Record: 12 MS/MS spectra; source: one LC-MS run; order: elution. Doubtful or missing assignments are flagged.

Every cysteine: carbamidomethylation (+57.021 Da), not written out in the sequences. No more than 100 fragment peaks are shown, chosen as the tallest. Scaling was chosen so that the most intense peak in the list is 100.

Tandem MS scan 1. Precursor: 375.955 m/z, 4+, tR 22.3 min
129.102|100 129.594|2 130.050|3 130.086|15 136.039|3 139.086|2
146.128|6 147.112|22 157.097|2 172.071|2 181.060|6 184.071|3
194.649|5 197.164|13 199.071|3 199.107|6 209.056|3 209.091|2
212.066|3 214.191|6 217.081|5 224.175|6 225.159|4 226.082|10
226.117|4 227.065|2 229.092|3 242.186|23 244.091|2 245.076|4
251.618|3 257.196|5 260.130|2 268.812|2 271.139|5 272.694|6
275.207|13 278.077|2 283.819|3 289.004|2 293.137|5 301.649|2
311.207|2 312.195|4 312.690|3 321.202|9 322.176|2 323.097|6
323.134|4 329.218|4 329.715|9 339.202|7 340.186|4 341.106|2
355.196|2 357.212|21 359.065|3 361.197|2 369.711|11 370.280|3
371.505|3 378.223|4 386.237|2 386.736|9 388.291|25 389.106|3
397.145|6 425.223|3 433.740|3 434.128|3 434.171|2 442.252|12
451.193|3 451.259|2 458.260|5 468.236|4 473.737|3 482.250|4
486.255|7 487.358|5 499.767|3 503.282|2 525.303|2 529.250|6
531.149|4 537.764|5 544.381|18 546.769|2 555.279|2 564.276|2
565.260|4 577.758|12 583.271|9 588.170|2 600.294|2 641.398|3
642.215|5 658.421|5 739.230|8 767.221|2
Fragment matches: y1-H2O at 129.102 | y2-NH3++ at 129.594 | y1-NH3 at 130.086 | y1 at 147.112 | internal GV at 157.097 | internal NG at 172.071 | y3++ at 194.649 | a2 at 214.191 | internal DE-CO at 217.081 | b2-H2O at 224.175 | b2-NH3 at 225.159 | internal EN-H2O at 226.082 | internal DE-H2O at 227.065 | internal NN at 229.092 | b2 at 242.186 | internal EN at 244.091 | internal DE at 245.076 | y2-H2O at 257.196 | internal NGV at 271.139 | y5++ at 272.694 | y2 at 275.207 | y6-NH3++ at 321.202 | a3 at 329.218 | y6++ at 329.715 | b3-H2O at 339.202 | b3-NH3 at 340.186 | b3 at 357.212 | y3-H2O at 370.280 | y7-NH3++ at 378.223 | y7++ at 386.736 | y3 at 388.291 | y8-H2O++ at 442.252 | y8++ at 451.259 | a4 at 458.260 | b4 at 486.255 | y4 at 487.358 | y9-NH3++ at 499.767 | y5 at 544.381 | b5-NH3 at 583.271 | b5 at 600.294 | y6-NH3 at 641.398 | y6 at 658.421
Candidates, best first:
- KIDENENNGVLKK | 0.99
Molecular formula: C63H109N19O23 | Explained intensity: 65% | Bonds covered: 11 of 12 | Protein's organism: Homo sapiens

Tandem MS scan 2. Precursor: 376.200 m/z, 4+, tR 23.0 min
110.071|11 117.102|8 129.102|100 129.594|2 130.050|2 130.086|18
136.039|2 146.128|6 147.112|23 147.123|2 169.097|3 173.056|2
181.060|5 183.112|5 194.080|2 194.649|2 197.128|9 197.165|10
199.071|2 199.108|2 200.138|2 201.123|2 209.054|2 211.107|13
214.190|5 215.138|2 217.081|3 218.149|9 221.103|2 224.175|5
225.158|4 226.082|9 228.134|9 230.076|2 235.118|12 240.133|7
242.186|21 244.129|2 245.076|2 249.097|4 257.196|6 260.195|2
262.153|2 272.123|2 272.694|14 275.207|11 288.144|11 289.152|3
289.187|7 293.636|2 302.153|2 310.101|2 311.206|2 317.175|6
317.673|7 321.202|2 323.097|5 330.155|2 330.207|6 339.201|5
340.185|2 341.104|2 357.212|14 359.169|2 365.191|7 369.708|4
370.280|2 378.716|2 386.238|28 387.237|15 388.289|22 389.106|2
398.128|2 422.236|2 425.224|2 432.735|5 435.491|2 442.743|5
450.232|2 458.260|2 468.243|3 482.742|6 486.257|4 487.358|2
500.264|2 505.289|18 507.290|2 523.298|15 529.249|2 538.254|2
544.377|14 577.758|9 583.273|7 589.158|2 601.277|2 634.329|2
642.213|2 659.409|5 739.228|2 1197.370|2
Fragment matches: y1-H2O at 129.102 | y2-NH3++ at 129.594 | y1-NH3 at 130.086 | y1 at 147.112 | y3++ at 194.649 | a2 at 214.190 | b2-H2O at 224.175 | b2-NH3 at 225.158 | b4-NH3++ at 235.118 | b2 at 242.186 | y2-H2O at 257.196 | internal N[+0.9840]GV at 272.123 | y5++ at 272.694 | y2 at 275.207 | y6++ at 330.207 | b3-H2O at 339.201 | b3-NH3 at 340.185 | b3 at 357.212 | y3-H2O at 370.280 | y7-NH3++ at 378.716 | y3 at 388.289 | y8-H2O++ at 442.743 | a4 at 458.260 | b4-H2O at 468.243 | b4 at 486.257 | y4 at 487.358 | y5 at 544.377 | b5-NH3 at 583.273 | y6 at 659.409
Candidates, best first:
- KIDENENN[+0.9840]GVLKK | 0.99
Molecular formula: C63H108N18O24 | Explained intensity: 49% | Bonds covered: 9 of 12 | Protein's organism: Homo sapiens

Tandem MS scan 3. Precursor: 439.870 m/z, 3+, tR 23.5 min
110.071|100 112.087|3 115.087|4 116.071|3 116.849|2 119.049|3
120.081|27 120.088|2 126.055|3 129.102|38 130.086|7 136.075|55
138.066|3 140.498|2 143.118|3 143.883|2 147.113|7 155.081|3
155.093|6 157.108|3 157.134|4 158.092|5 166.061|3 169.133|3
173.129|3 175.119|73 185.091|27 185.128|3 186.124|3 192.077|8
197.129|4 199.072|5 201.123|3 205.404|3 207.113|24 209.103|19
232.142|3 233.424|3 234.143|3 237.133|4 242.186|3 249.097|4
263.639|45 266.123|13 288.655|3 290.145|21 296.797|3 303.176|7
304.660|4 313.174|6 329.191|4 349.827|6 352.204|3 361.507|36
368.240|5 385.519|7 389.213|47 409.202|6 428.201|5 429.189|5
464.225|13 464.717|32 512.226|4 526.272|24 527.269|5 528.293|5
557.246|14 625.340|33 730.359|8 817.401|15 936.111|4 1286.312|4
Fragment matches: imm(H) at 110.071 | imm(R-NH3) at 112.087 | imm(F) at 120.081 | imm(Y) at 136.075 | y1-H2O at 157.108 | y1-NH3 at 158.092 | y1 at 175.119 | a2 at 207.113 | internal AH at 209.103 | internal HV at 237.133 | y4++ at 263.639 | y2 at 290.145 | y3 at 389.213 | y7++ at 409.202 | internal SGFH at 429.189 | y8-H2O++ at 464.717 | y4 at 526.272 | y6 at 730.359 | y7 at 817.401
Candidates, best first:
- YAHQ[+0.9840]SGFHVDR | 0.95
Molecular formula: C58H80N18O18 | Explained intensity: 59% | Bonds covered: 6 of 10 | Protein's organism: Homo sapiens

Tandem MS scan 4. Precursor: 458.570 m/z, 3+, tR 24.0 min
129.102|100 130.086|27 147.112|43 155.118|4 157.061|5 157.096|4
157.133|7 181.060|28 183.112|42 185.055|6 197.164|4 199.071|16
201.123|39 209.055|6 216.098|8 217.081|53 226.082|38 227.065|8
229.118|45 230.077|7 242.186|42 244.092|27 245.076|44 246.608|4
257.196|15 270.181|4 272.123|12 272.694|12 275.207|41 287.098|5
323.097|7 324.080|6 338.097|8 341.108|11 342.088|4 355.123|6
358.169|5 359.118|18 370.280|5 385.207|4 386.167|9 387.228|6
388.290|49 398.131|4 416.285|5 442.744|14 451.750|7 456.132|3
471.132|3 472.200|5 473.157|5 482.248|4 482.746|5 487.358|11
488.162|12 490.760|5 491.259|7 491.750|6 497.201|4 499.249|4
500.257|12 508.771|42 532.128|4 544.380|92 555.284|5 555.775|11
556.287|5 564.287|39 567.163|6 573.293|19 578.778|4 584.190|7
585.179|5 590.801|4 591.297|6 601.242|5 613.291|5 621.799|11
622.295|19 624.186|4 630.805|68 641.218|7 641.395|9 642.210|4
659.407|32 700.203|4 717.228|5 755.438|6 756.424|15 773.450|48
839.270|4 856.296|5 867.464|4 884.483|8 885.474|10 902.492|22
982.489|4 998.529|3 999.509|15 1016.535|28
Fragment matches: y1-H2O at 129.102 | y1-NH3 at 130.086 | y1 at 147.112 | internal GV at 157.096 | a2 at 201.123 | internal EN-CO at 216.098 | internal DE-CO at 217.081 | internal EN-H2O at 226.082 | internal DE-H2O at 227.065 | b2 at 229.118 | internal NN[+0.9840] at 230.077 | internal LK at 242.186 | internal EN at 244.092 | internal DE at 245.076 | y2-H2O at 257.196 | internal GVL at 270.181 | internal N[+0.9840]GV at 272.123 | y5++ at 272.694 | y2 at 275.207 | internal NN[+0.9840]G at 287.098 | internal DEN-H2O at 341.108 | internal DEN at 359.118 | y3-H2O at 370.280 | internal N[+0.9840]GVL at 385.207 | internal NN[+0.9840]GV at 386.167 | y7++ at 387.228 | y3 at 388.290 | y8-H2O++ at 442.744 | y8++ at 451.750 | b4 at 472.200 | y4 at 487.358 | internal DENE at 488.162 | y9-NH3++ at 500.257 | y9++ at 508.771 | y5 at 544.380 | y10-H2O++ at 564.287 | y10++ at 573.293 | b5 at 601.242 | y11-H2O++ at 621.799 | y11-NH3++ at 622.295 | y11++ at 630.805 | y6 at 659.407 | y7-NH3 at 756.424 | y7 at 773.450 | y8-H2O at 884.483 | y8 at 902.492 | y9-H2O at 998.529 | y9-NH3 at 999.509 | y9 at 1016.535
Candidates, best first:
- IDENENN[+0.9840]GVLKK | 0.90
Molecular formula: C57H96N16O23 | Explained intensity: 78% | Bonds covered: 11 of 11 | Protein's organism: Homo sapiens

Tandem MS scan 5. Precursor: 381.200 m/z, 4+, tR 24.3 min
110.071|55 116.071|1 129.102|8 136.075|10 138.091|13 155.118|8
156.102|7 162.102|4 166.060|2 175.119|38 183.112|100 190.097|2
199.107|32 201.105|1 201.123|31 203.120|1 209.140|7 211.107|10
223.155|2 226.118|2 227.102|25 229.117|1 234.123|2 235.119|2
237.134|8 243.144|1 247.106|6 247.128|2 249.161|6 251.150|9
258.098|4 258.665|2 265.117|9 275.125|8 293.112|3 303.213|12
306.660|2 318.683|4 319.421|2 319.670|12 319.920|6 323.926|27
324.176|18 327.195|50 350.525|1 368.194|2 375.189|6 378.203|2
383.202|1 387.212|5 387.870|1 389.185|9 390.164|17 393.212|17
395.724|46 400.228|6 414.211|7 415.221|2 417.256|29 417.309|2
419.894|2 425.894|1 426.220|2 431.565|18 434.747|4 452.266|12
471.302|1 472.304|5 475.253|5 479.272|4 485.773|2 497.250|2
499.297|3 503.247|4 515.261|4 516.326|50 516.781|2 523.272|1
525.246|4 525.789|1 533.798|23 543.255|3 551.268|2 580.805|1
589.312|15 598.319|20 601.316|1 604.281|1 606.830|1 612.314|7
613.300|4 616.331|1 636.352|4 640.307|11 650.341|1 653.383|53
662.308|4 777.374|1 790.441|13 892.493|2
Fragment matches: imm(H) at 110.071 | imm(Y) at 136.075 | y1 at 175.119 | internal PE-CO at 199.107 | a2 at 201.123 | internal HV-CO at 209.140 | b2-H2O at 211.107 | internal LH-CO at 223.155 | internal PE at 227.102 | b2 at 229.117 | internal HV at 237.134 | internal NK at 243.144 | internal HH-CO at 247.128 | internal LH at 251.150 | y4++ at 258.665 | internal EY-CO at 265.117 | internal HH at 275.125 | internal EY at 293.112 | y2 at 303.213 | y5-NH3++ at 318.683 | y10++++ at 323.926 | y10++++ M+1 at 324.176 | y5++ at 327.195 | y6-NH3++ at 387.212 | internal PEY at 390.164 | y6++ at 395.724 | y3-NH3 at 400.228 | internal YLH at 414.211 | y3 at 417.256 | y10+++ at 431.565 | y7++ at 452.266 | internal HVNK at 479.272 | y4-NH3 at 499.297 | b8++ at 503.247 | y4 at 516.326 | y8++ at 533.798 | internal EYLH at 543.255 | internal YLHH at 551.268 | y9-H2O++ at 589.312 | y9++ at 598.319 | y5-NH3 at 636.352 | internal PEYLH at 640.307 | y5 at 653.383 | y6 at 790.441
Candidates, best first:
- EVPEYLHHVNKR via the M+1 peak | 0.90
Molecular formula: C68H105N21O19 | Explained intensity: 71% | Bonds covered: 10 of 11 | Protein's organism: Homo sapiens

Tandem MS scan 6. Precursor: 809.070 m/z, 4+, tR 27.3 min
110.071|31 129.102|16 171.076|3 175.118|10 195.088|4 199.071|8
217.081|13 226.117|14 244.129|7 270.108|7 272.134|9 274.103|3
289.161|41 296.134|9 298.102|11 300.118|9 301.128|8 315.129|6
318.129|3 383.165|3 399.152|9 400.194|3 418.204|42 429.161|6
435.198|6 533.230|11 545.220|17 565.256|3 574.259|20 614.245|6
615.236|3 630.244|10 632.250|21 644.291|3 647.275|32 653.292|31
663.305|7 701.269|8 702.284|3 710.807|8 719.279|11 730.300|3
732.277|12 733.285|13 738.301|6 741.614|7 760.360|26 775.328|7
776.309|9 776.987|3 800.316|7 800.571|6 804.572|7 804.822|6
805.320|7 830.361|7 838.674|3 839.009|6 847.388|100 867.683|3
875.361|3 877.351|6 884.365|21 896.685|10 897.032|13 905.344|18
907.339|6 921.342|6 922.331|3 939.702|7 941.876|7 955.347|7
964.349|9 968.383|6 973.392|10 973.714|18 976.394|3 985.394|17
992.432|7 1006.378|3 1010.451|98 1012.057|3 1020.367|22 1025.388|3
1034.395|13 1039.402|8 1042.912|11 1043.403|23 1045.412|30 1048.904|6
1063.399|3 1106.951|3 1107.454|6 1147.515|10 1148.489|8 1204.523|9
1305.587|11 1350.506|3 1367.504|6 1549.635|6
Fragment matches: imm(H) at 110.071 | y1 at 175.118 | internal GH at 195.088 | internal TD-H2O at 199.071 | internal TD at 217.081 | internal DK at 244.129 | y2-NH3 at 272.134 | internal SGE at 274.103 | y2 at 289.161 | internal TGH at 296.134 | b3-H2O at 298.102 | internal TDT-H2O at 300.118 | internal HY at 301.128 | internal TDT at 318.129 | b4-H2O at 399.152 | y3-H2O at 400.194 | y3 at 418.204 | y4 at 533.230 | y9-H2O++ at 565.256 | y9++ at 574.259 | y5-NH3 at 630.244 | y11-H2O++ at 644.291 | y5 at 647.275 | y11++ at 653.292 | y12-NH3++ at 702.284 | y12++ at 710.807 | y19+++ at 738.301 | y6 at 760.360 | y13++ at 775.328 | p-H2O++++ at 804.572 | p-NH3++++ at 804.822 | y7-NH3 at 830.361 | y22+++ at 838.674 | y22+++ M+1 at 839.009 | y7 at 847.388 | y23+++ at 867.683 | y15-H2O++ at 875.361 | y15++ at 884.365 | y24+++ at 896.685 | b17++ at 907.339 | y25+++ at 939.702 | y16++ at 941.876 | y26+++ at 973.392 | y17-H2O++ at 976.394 | y17++ at 985.394 | y8-H2O at 992.432 | y8 at 1010.451 | y18-NH3++ at 1034.395 | y18++ at 1042.912 | y28+++ at 1045.412 | y19++ at 1106.951 | y19++ M+1 at 1107.454 | y9 at 1147.515 | y10 at 1204.523 | y11 at 1305.587 | y13 at 1549.635
Candidates, best first:
- [+42.0106]-GTDTESSGEDKDSDSMEDTGHYSINDENR | 0.99
Molecular formula: C125H189N37O62S | Explained intensity: 68% | Bonds covered: 24 of 28 | Protein's organism: Homo sapiens

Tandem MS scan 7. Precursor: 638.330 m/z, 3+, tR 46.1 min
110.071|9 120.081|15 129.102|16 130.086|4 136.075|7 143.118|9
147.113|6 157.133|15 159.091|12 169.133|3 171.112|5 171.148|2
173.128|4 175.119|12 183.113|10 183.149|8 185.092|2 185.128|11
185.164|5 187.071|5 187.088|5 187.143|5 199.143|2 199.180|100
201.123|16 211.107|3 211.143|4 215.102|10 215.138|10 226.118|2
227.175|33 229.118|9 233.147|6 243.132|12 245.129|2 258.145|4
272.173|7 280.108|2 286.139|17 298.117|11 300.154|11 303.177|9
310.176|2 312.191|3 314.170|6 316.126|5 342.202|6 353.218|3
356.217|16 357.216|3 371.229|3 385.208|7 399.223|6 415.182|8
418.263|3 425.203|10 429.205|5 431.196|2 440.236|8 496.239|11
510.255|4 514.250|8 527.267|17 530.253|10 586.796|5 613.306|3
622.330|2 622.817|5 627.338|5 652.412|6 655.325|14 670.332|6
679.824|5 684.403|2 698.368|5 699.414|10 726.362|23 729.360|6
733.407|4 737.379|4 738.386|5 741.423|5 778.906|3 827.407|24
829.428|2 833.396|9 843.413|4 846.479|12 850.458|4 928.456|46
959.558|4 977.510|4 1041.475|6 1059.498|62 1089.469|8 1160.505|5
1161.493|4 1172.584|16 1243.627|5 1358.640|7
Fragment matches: imm(H) at 110.071 | internal AI-CO at 157.133 | internal VV-CO at 171.148 | y1 at 175.119 | internal AI at 185.128 | internal DA at 187.071 | internal VV at 199.143 | a2 at 199.180 | internal EV-CO at 201.123 | internal EV-H2O at 211.107 | internal VD at 215.102 | internal IE-CO at 215.138 | b2 at 227.175 | internal EV at 229.118 | internal IE at 243.132 | internal IM at 245.129 | internal VDA at 286.139 | internal DAI at 300.154 | y2 at 303.177 | internal VVD at 314.170 | internal IEV at 342.202 | b3 at 356.217 | internal VVDA at 385.208 | internal VDAI at 399.223 | internal DAIM at 431.196 | y3 at 440.236 | y4 at 527.267 | y9++ at 530.253 | y10++ at 586.796 | y11-H2O++ at 613.306 | y5 at 655.325 | y12++ at 679.824 | y6 at 726.362 | y13++ at 729.360 | y7 at 827.407 | y15++ at 843.413 | y8 at 928.456 | y9 at 1059.498 | y10 at 1172.584 | y11 at 1243.627 | y12 at 1358.640
Candidates, best first:
- IIEVVDAIMTTAQSHQR via the M+1 peak | 0.90
Molecular formula: C81H138N24O27S | Explained intensity: 63% | Bonds covered: 15 of 16 | Protein's organism: Homo sapiens

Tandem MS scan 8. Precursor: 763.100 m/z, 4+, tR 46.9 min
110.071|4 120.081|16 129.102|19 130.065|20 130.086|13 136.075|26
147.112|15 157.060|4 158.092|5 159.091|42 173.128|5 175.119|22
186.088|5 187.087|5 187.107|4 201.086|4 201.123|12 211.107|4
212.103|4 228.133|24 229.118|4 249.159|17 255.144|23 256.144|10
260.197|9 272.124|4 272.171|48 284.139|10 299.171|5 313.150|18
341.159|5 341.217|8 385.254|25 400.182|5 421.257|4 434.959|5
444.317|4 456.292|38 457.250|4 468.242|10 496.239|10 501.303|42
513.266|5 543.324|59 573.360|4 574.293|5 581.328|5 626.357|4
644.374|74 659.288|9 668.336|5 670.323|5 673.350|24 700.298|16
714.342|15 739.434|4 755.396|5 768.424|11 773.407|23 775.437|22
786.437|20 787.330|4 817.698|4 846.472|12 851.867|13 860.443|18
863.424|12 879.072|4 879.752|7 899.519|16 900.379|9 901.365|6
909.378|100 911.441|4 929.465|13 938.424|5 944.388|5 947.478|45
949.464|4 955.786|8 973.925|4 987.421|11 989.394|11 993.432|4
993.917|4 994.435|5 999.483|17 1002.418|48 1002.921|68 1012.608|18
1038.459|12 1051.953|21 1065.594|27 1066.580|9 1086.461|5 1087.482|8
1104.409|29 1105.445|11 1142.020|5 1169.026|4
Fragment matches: a2 at 158.092 | imm(W) at 159.091 | y1 at 175.119 | b2 at 186.088 | internal VS at 187.107 | y2-NH3 at 255.144 | y2 at 272.171 | y3 at 385.254 | y4 at 456.292 | y5 at 543.324 | y6-H2O at 626.357 | y6 at 644.374 | b6 at 700.298 | y7-H2O at 755.396 | y7 at 773.407 | b7 at 787.330 | b15++ at 851.867 | y8 at 860.443 | b16-H2O++ at 900.379 | b16++ at 909.378 | y9-H2O at 929.465 | y9 at 947.478 | b9 at 989.394 | b17++ at 1002.418 | b17++ M+1 at 1002.921 | b18++ at 1051.953 | b19-H2O++ at 1086.461 | b10 at 1104.409
Candidates, best first:
- ANRDQDSSDDERALEDWVSSETSALPR | 0.99
Molecular formula: C123H193N39O52 | Explained intensity: 52% | Bonds covered: 17 of 26 | Protein's organism: Homo sapiens

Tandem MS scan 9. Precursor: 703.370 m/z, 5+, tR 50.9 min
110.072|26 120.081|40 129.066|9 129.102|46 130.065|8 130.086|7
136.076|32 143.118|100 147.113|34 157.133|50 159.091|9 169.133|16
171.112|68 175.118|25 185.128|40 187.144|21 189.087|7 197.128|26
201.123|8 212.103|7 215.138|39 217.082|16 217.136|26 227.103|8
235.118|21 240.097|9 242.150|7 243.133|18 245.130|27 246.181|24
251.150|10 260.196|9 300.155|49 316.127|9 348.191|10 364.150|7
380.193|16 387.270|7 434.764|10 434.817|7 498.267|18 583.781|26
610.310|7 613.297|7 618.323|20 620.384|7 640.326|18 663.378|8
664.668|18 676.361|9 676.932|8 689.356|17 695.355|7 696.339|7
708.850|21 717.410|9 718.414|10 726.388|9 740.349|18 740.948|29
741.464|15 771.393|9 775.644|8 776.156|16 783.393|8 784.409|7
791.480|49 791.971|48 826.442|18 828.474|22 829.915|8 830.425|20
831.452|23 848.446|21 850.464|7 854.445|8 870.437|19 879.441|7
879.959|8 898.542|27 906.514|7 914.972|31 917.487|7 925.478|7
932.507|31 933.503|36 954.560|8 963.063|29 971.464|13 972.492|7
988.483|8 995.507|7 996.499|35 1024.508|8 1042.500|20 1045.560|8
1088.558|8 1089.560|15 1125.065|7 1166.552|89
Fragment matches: imm(H) at 110.072 | imm(Y) at 136.076 | a2 at 143.118 | b2 at 171.112 | y1 at 175.118 | b3 at 300.155 | internal AIY at 348.191 | internal LEH at 380.193 | y10++ at 583.781 | y16+++ at 610.310 | y5 at 618.323 | y11++ at 640.326 | y17+++ at 664.668 | y12++ at 708.850 | y14++ at 829.915 | y15-H2O++ at 870.437 | y15++ at 879.441 | y16++ at 914.972 | y17++ at 996.499 | y19++ at 1088.558 | y10 at 1166.552
Candidates, best first:
- AVELPEKQEQLAAIYAVLEHLPEANHNSLER via the M+1 peak | 0.90
Molecular formula: C155H247N43O50 | Explained intensity: 33% | Bonds covered: 12 of 30 | Protein's organism: Homo sapiens

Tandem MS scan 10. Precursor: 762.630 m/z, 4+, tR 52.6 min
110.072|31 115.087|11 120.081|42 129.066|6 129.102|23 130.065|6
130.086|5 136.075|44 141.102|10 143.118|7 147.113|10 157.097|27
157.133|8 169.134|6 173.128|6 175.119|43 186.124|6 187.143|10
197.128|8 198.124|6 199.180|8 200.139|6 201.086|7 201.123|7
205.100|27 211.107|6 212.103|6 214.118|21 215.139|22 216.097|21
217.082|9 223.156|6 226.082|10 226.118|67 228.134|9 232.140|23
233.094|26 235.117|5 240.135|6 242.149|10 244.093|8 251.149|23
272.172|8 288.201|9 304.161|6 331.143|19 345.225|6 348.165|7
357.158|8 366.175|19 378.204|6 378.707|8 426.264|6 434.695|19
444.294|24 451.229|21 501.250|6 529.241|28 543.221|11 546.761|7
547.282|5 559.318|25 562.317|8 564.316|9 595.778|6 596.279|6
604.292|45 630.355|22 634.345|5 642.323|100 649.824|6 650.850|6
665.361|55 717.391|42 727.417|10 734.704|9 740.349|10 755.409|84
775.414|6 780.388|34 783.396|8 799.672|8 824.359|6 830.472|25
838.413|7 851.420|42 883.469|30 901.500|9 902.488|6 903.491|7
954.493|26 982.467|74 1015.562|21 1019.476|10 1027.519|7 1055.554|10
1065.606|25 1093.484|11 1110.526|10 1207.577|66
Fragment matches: imm(H) at 110.072 | imm(F) at 120.081 | imm(Y) at 136.075 | y1 at 175.119 | internal NV-CO at 186.124 | internal TL-CO at 187.143 | internal TL-H2O at 197.128 | internal NI-CO at 200.139 | internal NV at 214.118 | internal TL at 215.139 | internal TN at 216.097 | internal DT at 217.082 | a2 at 223.156 | internal NE-H2O at 226.082 | y3++ at 226.118 | internal NI at 228.134 | internal IQ at 242.149 | internal NE at 244.093 | b2 at 251.149 | y2 at 304.161 | internal QMA at 331.143 | b3-H2O at 348.165 | internal PQM at 357.158 | b3 at 366.175 | b6++ at 378.204 | b6++ M+1 at 378.707 | y3 at 451.229 | b4 at 529.241 | internal PQMAD at 543.221 | y9-H2O++ at 546.761 | y4-NH3 at 547.282 | y4 at 564.316 | y10-NH3++ at 595.778 | y10-NH3++ M+1 at 596.279 | y10++ at 604.292 | b5 at 642.323 | b11++ at 649.824 | y5 at 665.361 | a6 at 727.417 | b6 at 755.409 | y6 at 780.388 | y7 at 851.420 | b7 at 883.469 | b8 at 954.493 | y8 at 982.467 | b9 at 1055.554 | y9 at 1110.526 | y10 at 1207.577
Candidates, best first:
- HLDYLIQATNETNVNIPQMADTLFER via the M+1 peak | 0.85
- none of these | 0.15
Molecular formula: C133H208N36O44S | Explained intensity: 65% | Bonds covered: 19 of 25 | Protein's organism: Homo sapiens

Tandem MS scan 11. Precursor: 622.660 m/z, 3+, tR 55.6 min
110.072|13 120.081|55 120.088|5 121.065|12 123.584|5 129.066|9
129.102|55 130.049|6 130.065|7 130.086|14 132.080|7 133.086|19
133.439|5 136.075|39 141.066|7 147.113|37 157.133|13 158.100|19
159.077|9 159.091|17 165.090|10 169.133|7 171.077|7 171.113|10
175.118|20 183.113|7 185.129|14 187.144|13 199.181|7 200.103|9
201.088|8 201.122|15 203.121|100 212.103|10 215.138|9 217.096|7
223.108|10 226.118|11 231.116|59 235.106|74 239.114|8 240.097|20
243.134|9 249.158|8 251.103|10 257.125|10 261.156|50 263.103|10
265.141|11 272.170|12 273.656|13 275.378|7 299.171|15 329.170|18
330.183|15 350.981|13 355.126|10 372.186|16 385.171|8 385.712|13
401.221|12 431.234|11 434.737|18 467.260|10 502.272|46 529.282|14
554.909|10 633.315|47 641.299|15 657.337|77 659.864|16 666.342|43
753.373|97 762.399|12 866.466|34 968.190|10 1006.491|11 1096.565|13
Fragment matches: y1-H2O at 129.102 | y1-NH3 at 130.086 | imm(Y) at 136.075 | internal AS-H2O at 141.066 | y1 at 147.113 | internal LA-CO at 157.133 | internal AS at 159.077 | internal VA at 171.113 | internal LS-H2O at 183.113 | internal LA at 185.129 | internal AQ at 200.103 | internal LS at 201.122 | a2 at 203.121 | internal LE-CO at 215.138 | internal SY-CO at 223.108 | b2 at 231.116 | internal LE at 243.134 | internal SY at 251.103 | internal QQ at 257.125 | y2 at 261.156 | internal VAQ at 299.171 | b3 at 330.183 | y3-H2O at 372.186 | b4 at 401.221 | b5 at 529.282 | b6 at 657.337 | y5 at 666.342 | y6 at 753.373 | y7 at 866.466
Candidates, best first:
- MVVAQQLASALSYLENK via the M+1 peak | 0.80
- MVVAQQ[+0.9840]LASALSYLENK | 0.10
Deamidation and a 13C precursor both add about 1 Da.
Protein's organism: Homo sapiens

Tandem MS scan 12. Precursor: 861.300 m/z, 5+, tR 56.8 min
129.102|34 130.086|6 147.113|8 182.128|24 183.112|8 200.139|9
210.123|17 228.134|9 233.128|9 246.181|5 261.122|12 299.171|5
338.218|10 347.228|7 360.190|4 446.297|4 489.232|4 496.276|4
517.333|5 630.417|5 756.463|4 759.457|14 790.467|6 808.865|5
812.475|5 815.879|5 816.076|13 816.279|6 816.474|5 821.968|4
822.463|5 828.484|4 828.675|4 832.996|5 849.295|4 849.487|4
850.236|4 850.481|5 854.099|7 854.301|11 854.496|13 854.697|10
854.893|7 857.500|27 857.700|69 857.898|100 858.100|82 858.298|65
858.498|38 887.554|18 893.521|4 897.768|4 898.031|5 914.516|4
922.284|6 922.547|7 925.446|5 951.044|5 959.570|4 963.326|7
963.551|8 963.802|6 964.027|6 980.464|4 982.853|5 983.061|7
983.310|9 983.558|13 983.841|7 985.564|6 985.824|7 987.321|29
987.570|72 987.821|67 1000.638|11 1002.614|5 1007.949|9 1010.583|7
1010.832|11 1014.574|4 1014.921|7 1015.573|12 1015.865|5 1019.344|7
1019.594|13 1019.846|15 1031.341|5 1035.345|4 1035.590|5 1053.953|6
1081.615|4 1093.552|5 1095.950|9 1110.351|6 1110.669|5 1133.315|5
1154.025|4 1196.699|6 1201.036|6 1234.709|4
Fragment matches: y1-H2O at 129.102 | y1-NH3 at 130.086 | y1 at 147.113 | a2 at 200.139 | b2-H2O at 210.123 | b2 at 228.134 | y2 at 246.181 | b3-H2O at 338.218 | y3 at 347.228 | internal PYV at 360.190 | y4 at 446.297 | internal PYVE at 489.232 | y5 at 517.333 | y6 at 630.417 | y7 at 759.457 | p-H2O^5 at 857.500 | p-NH3^5 at 857.700 | p-NH3^5 M+1 at 857.898 | p-NH3^5 M+2 at 858.100 | p-NH3^5 M+3 at 858.298 | y8 at 887.554 | y9 at 1000.638 | y27+++ at 1007.949
Candidates, best first:
- QVKPYVEEGLHPQIIIRAFRTATQLAVNKIKEIAVTVK via the M+1 peak | 0.65
- QVKPYVEEGLHPQIIIRAFRTATQLAVN[+0.9840]KIKEIAVTVK | 0.10
- QVKPYVEEGLHPQIIIRAFRTATQ[+0.9840]LAVNKIKEIAVTVK | 0.05
- QVKPYVEEGLHPQ[+0.9840]IIIRAFRTATQLAVNKIKEIAVTVK | 0.05
Protein's organism: Homo sapiens

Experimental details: Origin (species): Homo sapiens. Digestion was done with trypsin. Fragmented using HCD.